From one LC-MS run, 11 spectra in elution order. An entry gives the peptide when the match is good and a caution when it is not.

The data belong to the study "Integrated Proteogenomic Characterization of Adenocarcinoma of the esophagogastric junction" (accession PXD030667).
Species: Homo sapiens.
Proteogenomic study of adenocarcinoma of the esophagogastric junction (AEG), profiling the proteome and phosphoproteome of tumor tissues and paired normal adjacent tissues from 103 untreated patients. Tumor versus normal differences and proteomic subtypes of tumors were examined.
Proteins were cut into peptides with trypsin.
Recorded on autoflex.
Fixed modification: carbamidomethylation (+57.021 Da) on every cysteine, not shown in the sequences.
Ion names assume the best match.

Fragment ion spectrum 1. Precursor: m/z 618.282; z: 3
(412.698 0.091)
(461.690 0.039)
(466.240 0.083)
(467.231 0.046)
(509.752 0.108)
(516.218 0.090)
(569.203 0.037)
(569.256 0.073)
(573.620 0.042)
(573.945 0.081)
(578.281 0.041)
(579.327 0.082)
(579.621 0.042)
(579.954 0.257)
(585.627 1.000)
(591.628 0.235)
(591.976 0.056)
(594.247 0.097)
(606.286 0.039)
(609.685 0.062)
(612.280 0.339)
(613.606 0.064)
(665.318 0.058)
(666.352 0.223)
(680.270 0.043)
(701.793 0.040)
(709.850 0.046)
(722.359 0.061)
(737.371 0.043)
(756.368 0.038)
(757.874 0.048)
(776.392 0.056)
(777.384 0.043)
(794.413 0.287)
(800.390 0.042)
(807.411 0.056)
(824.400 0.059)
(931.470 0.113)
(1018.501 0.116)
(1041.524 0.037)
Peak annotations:
b8-H3PO4++	412.698
b8++	461.690
y7++	466.240
y8++	509.752
y9++	578.281
y4	579.327
precursor-H3PO4+++	585.627
b10++	594.247
precursor-H2O+++	612.280
y11++	665.318
y5	666.352
b6-H2O	680.270
b12++	701.793
b7-H3PO4	737.371
y13-H3PO4++	756.368
y6-H2O	776.392
y6-NH3	777.384
y6	794.413
b8-H3PO4	824.400
y7	931.470
y8	1018.501
Best candidate: RSS[Phospho]LSSHSHQSQIYR (confidence 65%) or RS[Phospho]SLSSHSHQSQIYR (confidence 20%) or RSSLS[Phospho]SHSHQSQIYR (confidence 5%)
Positional isomers that this scan does not fully resolve.
Measured neutral mass: 1851.824 Da

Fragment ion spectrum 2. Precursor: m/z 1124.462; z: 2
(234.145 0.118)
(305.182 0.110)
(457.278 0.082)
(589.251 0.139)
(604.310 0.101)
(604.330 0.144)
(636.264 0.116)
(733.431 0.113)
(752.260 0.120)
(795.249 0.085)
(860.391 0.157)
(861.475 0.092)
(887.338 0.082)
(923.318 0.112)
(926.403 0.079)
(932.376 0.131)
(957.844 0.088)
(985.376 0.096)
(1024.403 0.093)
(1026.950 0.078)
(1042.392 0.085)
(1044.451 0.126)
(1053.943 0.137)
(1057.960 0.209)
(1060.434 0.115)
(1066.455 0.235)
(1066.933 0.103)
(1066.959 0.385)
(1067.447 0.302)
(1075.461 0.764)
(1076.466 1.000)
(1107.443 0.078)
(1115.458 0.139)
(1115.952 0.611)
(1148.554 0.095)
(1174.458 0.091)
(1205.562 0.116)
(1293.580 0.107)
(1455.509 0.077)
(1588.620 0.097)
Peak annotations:
y2	234.145
y3	305.182
y5-H2O	457.278
b5	589.251
y6	604.330
y8	861.475
b19-H2O++	1042.392
precursor-H3PO4++	1075.461
precursor-H2O++	1115.458
precursor-NH3++	1115.952
b11-H3PO4	1174.458
y11	1205.562
Best candidate: EKTDDTS[Phospho]GEDNDEKEAVASK (confidence 50%) or EKTDDT[Phospho]SGEDNDEKEAVASK (confidence 35%) or EKT[Phospho]DDTSGEDNDEKEAVASK (confidence 5%)
Positional isomers that this scan does not fully resolve.
Measured neutral mass: 2246.909 Da

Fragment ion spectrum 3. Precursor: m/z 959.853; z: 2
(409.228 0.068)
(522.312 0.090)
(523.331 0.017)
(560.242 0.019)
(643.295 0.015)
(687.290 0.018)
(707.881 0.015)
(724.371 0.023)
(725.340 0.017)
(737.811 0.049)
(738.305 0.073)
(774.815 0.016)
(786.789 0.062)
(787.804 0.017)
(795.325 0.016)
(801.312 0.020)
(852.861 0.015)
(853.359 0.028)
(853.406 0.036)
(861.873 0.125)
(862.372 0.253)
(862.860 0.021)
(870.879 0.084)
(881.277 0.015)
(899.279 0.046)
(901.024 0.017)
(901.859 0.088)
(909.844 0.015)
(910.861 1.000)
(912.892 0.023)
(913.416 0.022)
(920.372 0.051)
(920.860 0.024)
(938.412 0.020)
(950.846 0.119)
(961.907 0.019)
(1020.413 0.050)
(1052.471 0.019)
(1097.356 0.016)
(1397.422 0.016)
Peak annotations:
y3	409.228
y4	522.312
b6	560.242
y6	724.371
y13-H3PO4++	737.811
y13++	786.789
y14-H3PO4++	795.325
b9-H3PO4	801.312
y7	853.406
b9-H2O	881.277
b9	899.279
precursor-H3PO4++	910.861
precursor-H2O++	950.846
y8	1020.413
b11-H3PO4	1097.356
Best candidate: GSSDGRGS[Phospho]DS[Phospho]ESDLPHR (confidence 98%)
Modifications: phosphorylation on S8 and phosphorylation on S10; Chemical formula: C67H109N25O37P2; Measured neutral mass: 1917.691 Da

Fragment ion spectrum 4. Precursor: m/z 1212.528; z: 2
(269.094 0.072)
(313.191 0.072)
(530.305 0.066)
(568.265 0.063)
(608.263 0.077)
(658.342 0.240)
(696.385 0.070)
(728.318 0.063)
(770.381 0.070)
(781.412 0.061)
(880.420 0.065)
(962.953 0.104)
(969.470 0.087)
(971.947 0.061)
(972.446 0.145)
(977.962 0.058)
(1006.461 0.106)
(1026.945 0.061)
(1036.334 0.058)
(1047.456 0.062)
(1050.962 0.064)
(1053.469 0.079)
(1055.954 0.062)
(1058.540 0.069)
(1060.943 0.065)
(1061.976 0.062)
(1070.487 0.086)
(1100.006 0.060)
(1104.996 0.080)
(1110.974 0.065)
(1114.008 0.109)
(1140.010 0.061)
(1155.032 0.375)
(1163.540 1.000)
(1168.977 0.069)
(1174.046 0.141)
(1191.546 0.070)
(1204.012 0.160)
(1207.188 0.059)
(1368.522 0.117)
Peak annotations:
b6-H3PO4	568.265
y5	658.342
y6-NH3	770.381
y17-H2O++	962.953
y17++	971.947
y18-H3PO4++	1006.461
y19-H3PO4++	1070.487
y19-NH3++	1110.974
y20-H3PO4++	1114.008
precursor-H3PO4++	1163.540
precursor-NH3++	1204.012
b12	1368.522
Best candidate: VSQS[Phospho]PSKDSEENPATEERPEK (confidence 40%) or VSQSPS[Phospho]KDSEENPATEERPEK (confidence 25%) or VSQSPSKDS[Phospho]EENPATEERPEK (confidence 20%) or VSQSPSKDSEENPAT[Phospho]EERPEK (confidence 5%)
Positional isomers that this scan does not fully resolve.
Measured neutral mass: 2423.041 Da

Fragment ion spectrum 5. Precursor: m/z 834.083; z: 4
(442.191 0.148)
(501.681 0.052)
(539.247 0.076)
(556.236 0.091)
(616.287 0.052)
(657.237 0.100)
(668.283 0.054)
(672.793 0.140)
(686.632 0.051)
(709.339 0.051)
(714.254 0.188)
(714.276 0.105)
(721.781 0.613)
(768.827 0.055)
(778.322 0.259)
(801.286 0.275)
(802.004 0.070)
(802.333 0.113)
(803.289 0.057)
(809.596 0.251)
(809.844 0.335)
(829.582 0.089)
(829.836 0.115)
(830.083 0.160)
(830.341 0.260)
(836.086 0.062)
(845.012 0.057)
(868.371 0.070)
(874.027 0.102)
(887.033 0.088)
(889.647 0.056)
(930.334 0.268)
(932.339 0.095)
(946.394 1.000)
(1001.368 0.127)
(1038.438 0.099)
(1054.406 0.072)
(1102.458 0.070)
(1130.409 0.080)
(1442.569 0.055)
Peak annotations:
internal-EPSQ	442.191
internal-PEPSQ	539.247
y5-H3PO4	616.287
y4	657.237
internal-PEPSQE	668.283
y12-H3PO4++	672.793
y5	714.254
y12++	721.781
b14++	768.827
b21+++	778.322
y6	801.286
b22+++	802.004
b22+++ M+1	802.333
precursor-H3PO4++++	809.596
precursor-H3PO4++++ M+1	809.844
precursor-H2O++++	829.582
precursor-NH3++++	829.836
precursor-NH3++++ M+1	830.083
precursor-NH3++++ M+2	830.341
b23+++	845.012
b24+++	874.027
y7	930.334
b17++	946.394
y8	1001.368
b19++	1038.438
b20++	1102.458
y9	1130.409
y12	1442.569
Best candidate: RCPAPGDTQHSEEAEPEPSQEAESGS[Phospho]WER (confidence 90%)
Modifications: phosphorylation on S26; Chemical formula: C132H198N41O57PS; Measured neutral mass: 3332.303 Da

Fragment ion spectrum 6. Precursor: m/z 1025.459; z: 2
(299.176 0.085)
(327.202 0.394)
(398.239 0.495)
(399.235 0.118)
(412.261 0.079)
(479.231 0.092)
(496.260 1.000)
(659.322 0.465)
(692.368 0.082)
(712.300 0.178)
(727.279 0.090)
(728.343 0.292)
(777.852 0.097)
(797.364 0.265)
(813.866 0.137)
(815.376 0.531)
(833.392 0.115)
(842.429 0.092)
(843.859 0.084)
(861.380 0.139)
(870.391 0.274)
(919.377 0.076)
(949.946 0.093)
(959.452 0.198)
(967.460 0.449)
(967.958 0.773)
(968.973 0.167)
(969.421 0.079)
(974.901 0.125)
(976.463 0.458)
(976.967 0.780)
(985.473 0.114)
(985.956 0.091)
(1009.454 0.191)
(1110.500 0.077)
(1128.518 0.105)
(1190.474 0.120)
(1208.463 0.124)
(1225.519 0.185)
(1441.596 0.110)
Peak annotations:
b3	327.202
b4	398.239
y4-NH3	479.231
y4	496.260
y5	659.322
y6-H3PO4	728.343
y14-H3PO4++	777.852
y7-H3PO4	815.376
b8	842.429
y16-H3PO4++	870.391
y16++	919.377
precursor-H3PO4++	976.463
precursor-H3PO4++ M+1	976.967
y9-H3PO4	1009.454
y10-H3PO4	1110.500
y10-H2O	1190.474
y10	1208.463
y11-H3PO4	1225.519
y13-H3PO4	1441.596
Best candidate: LVNALSEDTGHSS[Phospho]YPSHR (confidence 90%) or LVNALSEDTGHS[Phospho]SYPSHR (confidence 5%)
Positional isomers that this scan does not fully resolve.
Modifications: phosphorylation on S13; Chemical formula: C83H129N26O33P; Measured neutral mass: 2048.903 Da

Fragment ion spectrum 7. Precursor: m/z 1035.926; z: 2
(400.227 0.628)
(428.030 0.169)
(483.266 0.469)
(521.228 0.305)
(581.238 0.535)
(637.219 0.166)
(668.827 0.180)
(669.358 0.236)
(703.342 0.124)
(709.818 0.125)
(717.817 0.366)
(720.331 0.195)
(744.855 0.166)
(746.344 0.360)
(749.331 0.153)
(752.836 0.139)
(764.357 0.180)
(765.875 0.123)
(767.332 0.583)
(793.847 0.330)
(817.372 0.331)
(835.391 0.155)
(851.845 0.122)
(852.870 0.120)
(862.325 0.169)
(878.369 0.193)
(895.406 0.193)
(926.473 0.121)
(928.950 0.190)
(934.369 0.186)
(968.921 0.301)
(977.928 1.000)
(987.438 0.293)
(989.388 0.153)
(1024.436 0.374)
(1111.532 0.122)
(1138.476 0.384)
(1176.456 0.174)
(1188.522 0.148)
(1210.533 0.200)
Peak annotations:
y3	400.227
y4-H3PO4	483.266
y4	581.238
b6	637.219
y12-H3PO4++	668.827
y6-H3PO4	669.358
y12++	717.817
y6-H2O	749.331
b8-H3PO4	764.357
y6	767.332
b9-H3PO4	835.391
y14++	851.845
b8	862.325
y7-NH3	878.369
y7	895.406
y8-H3PO4	926.473
y8	1024.436
y10-H3PO4	1111.532
y9	1138.476
b11	1176.456
Best candidate: [Gln->pyro-Glu]-QGSITS[Phospho]PQANEQSVT[Phospho]PQR (confidence 70%) or [Gln->pyro-Glu]-QGSIT[Phospho]SPQANEQSVT[Phospho]PQR (confidence 20%) or [Gln->pyro-Glu]-QGS[Phospho]ITSPQANEQSVT[Phospho]PQR (confidence 10%)
Positional isomers that this scan does not fully resolve.
Measured neutral mass: 2069.837 Da

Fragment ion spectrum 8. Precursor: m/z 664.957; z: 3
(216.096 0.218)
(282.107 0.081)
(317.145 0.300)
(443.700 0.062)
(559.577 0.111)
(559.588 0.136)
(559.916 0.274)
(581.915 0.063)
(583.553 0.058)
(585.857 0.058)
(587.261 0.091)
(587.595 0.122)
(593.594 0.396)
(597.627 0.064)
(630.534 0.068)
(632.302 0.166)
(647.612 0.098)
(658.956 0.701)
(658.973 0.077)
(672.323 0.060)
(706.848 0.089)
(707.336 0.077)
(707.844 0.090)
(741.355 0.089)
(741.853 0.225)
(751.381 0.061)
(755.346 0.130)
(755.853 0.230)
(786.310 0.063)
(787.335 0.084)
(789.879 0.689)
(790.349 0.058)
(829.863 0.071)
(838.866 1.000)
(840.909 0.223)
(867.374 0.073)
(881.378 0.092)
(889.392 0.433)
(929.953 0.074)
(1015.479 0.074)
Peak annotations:
b2	216.096
b3	317.145
precursor-H3PO4+++	632.302
precursor-H2O+++	658.956
y5	672.323
y12++	706.848
y13-H3PO4++	741.355
y6	787.335
y14-H3PO4++	789.879
y13++	790.349
y14-H2O++	829.863
y14++	838.866
y15++	889.392
Best candidate: SQTPS[Phospho]PSTLNIDHMEQK (confidence 80%) or SQTPSPS[Phospho]TLNIDHMEQK (confidence 5%)
Positional isomers that this scan does not fully resolve.
Measured neutral mass: 1991.849 Da

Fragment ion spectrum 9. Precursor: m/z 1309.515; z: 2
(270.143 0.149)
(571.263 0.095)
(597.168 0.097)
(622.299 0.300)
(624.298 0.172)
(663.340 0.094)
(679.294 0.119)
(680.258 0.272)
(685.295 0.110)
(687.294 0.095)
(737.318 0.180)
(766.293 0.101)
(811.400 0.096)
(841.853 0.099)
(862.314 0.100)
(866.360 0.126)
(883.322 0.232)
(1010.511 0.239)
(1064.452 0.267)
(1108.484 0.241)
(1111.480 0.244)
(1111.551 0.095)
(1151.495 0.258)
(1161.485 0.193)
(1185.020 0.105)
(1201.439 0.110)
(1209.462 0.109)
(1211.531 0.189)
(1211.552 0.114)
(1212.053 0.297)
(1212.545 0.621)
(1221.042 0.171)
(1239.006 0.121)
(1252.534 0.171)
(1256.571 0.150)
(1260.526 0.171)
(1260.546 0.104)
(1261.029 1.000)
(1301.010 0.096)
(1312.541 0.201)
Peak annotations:
b3-H3PO4	270.143
y6	622.299
b6-H3PO4	680.258
b12-H3PO4++	685.295
y7	737.318
y8	866.360
y10	1064.452
b10-H3PO4	1108.484
y11	1151.495
y21++	1209.462
precursor-H3PO4++	1260.526
precursor-NH3++	1301.010
Best candidate: SLS[Phospho]KS[Phospho]DSDLLTCSPTEDATMGSR (confidence 35%) or S[Phospho]LSKS[Phospho]DSDLLTCSPTEDATMGSR (confidence 25%) or SLS[Phospho]KSDS[Phospho]DLLTCSPTEDATMGSR (confidence 10%) or S[Phospho]LS[Phospho]KSDSDLLTCSPTEDATMGSR (confidence 5%)
Positional isomers that this scan does not fully resolve.
Measured neutral mass: 2617.015 Da

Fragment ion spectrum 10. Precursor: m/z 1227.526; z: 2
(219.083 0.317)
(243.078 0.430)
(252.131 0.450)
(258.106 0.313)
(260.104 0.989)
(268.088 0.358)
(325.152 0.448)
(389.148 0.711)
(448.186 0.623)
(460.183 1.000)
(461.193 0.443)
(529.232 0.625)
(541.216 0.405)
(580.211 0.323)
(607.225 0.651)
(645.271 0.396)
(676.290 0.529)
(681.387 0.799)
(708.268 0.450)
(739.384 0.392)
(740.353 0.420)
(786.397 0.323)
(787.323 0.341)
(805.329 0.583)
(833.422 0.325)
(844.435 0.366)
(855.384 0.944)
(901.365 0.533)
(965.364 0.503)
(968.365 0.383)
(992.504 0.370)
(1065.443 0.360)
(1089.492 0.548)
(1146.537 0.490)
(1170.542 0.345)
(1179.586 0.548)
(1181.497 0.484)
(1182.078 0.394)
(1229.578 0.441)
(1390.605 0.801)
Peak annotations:
b2-NH3	243.078
internal-QE	258.106
b2	260.104
b3	389.148
internal-AM[Oxidation]TQ	448.186
b4	460.183
b5	607.225
b6	708.268
y6	740.353
y8-H3PO4	844.435
y7	855.384
b8-CH4SO	901.365
b8	965.364
y9	1089.492
y10-H2O	1170.542
y12	1390.605
Best candidate: MQEAM[Oxidation]TQEVSDVFSDTTT[Phospho]PIK (confidence 85%) or MQEAM[Oxidation]TQEVSDVFSDTT[Phospho]TPIK (confidence 10%)
Positional isomers that this scan does not fully resolve.
Modifications: oxidation on M5 and phosphorylation on T18; Chemical formula: C99H161N24O42PS2; Measured neutral mass: 2453.037 Da

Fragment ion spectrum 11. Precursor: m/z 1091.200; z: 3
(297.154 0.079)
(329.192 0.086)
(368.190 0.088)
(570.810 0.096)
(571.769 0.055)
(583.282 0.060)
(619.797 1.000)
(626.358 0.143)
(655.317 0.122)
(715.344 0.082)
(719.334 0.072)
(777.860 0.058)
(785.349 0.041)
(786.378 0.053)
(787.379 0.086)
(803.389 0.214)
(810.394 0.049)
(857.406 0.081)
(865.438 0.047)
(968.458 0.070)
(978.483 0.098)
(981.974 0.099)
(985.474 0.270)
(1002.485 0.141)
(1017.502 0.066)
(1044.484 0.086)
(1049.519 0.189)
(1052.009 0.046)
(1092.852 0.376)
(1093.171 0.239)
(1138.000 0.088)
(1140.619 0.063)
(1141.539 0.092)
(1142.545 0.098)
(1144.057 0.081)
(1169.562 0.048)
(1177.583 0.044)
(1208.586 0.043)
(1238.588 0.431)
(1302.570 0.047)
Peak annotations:
internal-AQP	297.154
y3	329.192
internal-AAQP	368.190
y12-H3PO4++	570.810
y12++	619.797
y6	626.358
y13++	655.317
b7	715.344
b8	786.378
y16++	803.389
b9	857.406
b10	985.474
y10	1044.484
y21++	1052.009
y12-H3PO4	1140.619
y11	1141.539
y11 M+1	1142.545
y23++	1144.057
b12	1169.562
y12	1238.588
Best candidate: TVCGSPLAAQPSPSAELPQAAPPPPGS[Phospho]PSLPGR (confidence 90%)
Modifications: phosphorylation on S27; Chemical formula: C139H224N39O48PS; Measured neutral mass: 3270.578 Da